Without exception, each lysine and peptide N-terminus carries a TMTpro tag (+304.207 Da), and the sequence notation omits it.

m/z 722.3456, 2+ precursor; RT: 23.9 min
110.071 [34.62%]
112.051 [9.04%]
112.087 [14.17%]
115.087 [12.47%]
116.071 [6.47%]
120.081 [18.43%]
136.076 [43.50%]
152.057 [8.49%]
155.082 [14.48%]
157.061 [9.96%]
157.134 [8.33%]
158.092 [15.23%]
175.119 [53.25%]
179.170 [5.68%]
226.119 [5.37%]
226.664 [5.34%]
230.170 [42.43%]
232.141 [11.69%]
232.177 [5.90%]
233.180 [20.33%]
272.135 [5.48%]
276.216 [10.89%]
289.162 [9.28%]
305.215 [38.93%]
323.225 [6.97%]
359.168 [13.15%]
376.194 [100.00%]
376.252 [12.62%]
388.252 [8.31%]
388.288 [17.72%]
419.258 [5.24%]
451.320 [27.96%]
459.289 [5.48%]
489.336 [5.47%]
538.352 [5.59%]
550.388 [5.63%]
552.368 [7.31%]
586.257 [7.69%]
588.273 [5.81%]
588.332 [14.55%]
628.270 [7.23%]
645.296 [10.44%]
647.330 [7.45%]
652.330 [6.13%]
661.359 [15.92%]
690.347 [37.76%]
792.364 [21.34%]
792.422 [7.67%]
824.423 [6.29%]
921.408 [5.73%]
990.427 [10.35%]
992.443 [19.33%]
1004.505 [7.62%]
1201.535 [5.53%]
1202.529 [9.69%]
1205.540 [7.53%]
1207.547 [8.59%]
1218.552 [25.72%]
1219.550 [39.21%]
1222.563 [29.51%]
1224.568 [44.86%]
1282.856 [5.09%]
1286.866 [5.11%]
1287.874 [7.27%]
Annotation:
175.119 → y1 +R
232.141 → y2 +G
289.162 → y3 +G
376.194 → y4 +S
588.273 → y6 +PD
645.296 → y7 +G
792.364 → y8 +F
921.408 → y9 +E
992.443 → y10 +A
652.330 → b3 +M[Oxidation]AE
158.092 → y1-NH3
272.135 → y3-NH3
359.168 → y4-NH3
628.270 → y7-NH3
459.289 → b2-CH4SO
588.332 → b3-CH4SO
792.422 → b5-CH4SO
1004.505 → b7-CH4SO
690.347 → prec-CH4SO(2+)
112.087 → Imm-R-NH3
120.081 → Imm-F
305.215 → cleaved tag
ID: M[Oxidation]AEFGPDSGGR
Estimated confidence: 99%
Bonds covered: 9 of 10
Source protein: YEATS domain-containing protein 4 (YEATS4, O95619)
Taxon: Homo sapiens
Precursor neutral mass: 1442.677 Da

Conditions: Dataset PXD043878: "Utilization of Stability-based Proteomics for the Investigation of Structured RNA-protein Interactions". The specimen is from Homo sapiens. The sample: strain: LNCaP; material: nuclear lysate. Digestion protease: trypsin. Precursors were fragmented using HCD; instrument: Orbitrap Exploris 480.